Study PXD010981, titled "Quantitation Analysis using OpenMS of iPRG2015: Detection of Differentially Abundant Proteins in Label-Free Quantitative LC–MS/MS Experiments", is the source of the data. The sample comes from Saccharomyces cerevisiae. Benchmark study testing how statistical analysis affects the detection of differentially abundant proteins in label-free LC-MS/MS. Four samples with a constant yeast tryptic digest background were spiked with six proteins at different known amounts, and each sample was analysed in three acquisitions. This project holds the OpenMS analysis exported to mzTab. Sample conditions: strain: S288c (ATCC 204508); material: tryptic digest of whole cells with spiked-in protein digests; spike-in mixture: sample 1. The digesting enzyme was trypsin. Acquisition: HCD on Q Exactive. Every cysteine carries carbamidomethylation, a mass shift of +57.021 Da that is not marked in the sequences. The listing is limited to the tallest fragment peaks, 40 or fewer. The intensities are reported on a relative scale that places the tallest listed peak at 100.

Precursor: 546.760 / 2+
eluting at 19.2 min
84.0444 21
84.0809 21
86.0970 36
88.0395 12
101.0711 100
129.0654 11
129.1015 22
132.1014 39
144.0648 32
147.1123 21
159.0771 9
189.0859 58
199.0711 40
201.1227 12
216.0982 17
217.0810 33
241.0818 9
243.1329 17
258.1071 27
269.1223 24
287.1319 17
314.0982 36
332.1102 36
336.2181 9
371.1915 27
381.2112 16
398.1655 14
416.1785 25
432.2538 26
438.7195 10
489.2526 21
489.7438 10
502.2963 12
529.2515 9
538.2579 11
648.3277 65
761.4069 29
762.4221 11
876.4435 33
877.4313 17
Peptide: DTDLTDREK 0.99
Modified residues: none; Intensity explained: 55%; Cleavages seen: 6 of 8; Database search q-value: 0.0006; Taxon: Saccharomyces cerevisiae; Neutral mass: 1091.505 Da; Order taken from the database: T5-D6, R7-E8
Marked peaks:
84.0444 21 Imm-E-H2O
84.0809 21 Imm-K-NH3
86.0970 36 Imm-L/I
88.0395 12 a(1)+
101.0711 100 ?
129.0654 11 ?
129.1015 22 y(1)-H2O+
132.1014 39 ?
144.0648 32 ?
147.1123 21 y(1)+
159.0771 9 ?
189.0859 58 a(2)+
199.0711 40 b(2)-H2O+
201.1227 12 ?
216.0982 17 ?
217.0810 33 b(2)+
241.0818 9 ?
243.1329 17 ?
258.1071 27 ?
269.1223 24 ?
287.1319 17 ?
314.0982 36 b(3)-H2O+
332.1102 36 b(3)+
336.2181 9 ?
371.1915 27 ?
381.2112 16 y(6)++
398.1655 14 ?
416.1785 25 ?
432.2538 26 y(3)+
438.7195 10 y(7)++
489.2526 21 y(8)++
489.7438 10 ?
502.2963 12 ?
529.2515 9 ?
538.2579 11 p-NH3++
648.3277 65 y(5)+
761.4069 29 y(6)+
762.4221 11 ?
876.4435 33 y(7)+
877.4313 17 ?